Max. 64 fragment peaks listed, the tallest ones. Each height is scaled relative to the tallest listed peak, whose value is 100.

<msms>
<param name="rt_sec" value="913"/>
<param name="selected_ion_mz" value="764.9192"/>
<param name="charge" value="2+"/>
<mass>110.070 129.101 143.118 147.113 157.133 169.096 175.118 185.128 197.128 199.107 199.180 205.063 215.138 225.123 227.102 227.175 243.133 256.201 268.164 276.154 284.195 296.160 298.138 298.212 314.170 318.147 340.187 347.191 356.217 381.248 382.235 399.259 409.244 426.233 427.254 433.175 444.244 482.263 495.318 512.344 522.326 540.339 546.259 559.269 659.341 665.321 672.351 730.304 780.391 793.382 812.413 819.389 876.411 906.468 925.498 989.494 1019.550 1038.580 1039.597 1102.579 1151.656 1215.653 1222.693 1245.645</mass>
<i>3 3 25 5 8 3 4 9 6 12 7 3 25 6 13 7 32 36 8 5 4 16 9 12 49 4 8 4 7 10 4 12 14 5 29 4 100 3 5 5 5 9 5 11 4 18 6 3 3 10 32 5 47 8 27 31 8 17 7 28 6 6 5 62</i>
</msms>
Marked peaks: y1+ +K = 147.113, y2+ +E = 276.154, y3+ +A = 347.191, y4+ +P = 444.244, y5+ +D = 559.269, y6+ +L = 672.351, y7+ +M[Oxidation] = 819.389, y8+ +G = 876.411, y9+ +L = 989.494, y10+ +L = 1102.579, y11+ +I = 1215.653, b2+ +EL = 243.133, b3+ +A = 314.170, b4+ +I = 427.254, b5+ +L = 540.339, y1-H2O+ = 129.101, y4-H2O+ = 426.233, y8-CH4SO+ = 812.413, y9-CH4SO+ = 925.498, y10-CH4SO+ = 1038.580, y11-CH4SO+ = 1151.656, y12-CH4SO+ = 1222.693, b2-H2O+ = 225.123, b3-H2O+ = 296.160, b4-H2O+ = 409.244, b5-H2O+ = 522.326, a2+ = 215.138, a4+ = 399.259, a5+ = 512.344, int(LA-CO) = 157.133, int(PA) = 169.096, int(LA) = 185.128, int(IL-CO) = 199.180, int(GM[Oxidation]) = 205.063, int(IL) = 227.175, int(LLG) = 284.195, int(PAE) = 298.138, int(LAI) = 298.212, int(LGM[Oxidation]) = 318.147, int(GM[Oxidation]LD) = 433.175
Candidate sequences:
1. ELAILLGM[Oxidation]LDPAEK [99%]
Mods: oxidation on M8 | Molecular formula: C68H117N15O22S | Theoretical neutral mass: 1527.8218 Da | Mass error: +1.3 ppm | Matched intensity: 69% | Cleavages seen: 12 of 13 | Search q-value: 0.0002 | Order not fixed by the main ion series: E1-L2

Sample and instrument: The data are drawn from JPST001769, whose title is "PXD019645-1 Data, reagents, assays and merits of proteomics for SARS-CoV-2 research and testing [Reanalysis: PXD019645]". Cleavage enzyme: trypsin. Note that the instrument was Orbitrap Fusion Lumos.